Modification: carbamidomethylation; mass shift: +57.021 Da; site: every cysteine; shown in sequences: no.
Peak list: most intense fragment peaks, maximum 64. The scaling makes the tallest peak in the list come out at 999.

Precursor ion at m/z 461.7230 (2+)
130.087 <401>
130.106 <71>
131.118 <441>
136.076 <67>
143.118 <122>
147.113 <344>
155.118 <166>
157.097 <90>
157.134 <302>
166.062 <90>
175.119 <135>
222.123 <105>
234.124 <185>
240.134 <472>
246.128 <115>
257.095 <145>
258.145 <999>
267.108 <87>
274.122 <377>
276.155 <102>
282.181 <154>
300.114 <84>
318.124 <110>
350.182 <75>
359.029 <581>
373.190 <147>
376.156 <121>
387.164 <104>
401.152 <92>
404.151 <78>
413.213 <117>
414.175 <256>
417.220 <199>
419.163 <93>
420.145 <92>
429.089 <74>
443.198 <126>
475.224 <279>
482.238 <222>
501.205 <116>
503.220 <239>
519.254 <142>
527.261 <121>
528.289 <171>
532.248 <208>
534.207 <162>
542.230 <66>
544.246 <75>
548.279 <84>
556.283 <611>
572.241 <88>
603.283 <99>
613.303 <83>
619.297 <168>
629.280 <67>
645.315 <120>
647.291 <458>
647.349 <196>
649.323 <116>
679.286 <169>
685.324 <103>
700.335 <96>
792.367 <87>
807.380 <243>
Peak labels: no ion series assigned
Possible peptides: no reliable match

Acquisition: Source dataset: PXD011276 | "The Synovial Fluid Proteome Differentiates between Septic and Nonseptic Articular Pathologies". Sample source (organism): Equus caballus. Recorded for this sample: material: synovial fluid; health: healthy; collection: post mortem, abattoir; extract: ProteoMiner low-abundance protein enrichment, on-bead tryptic digest. Digestion was done with trypsin. Acquired on Q Exactive.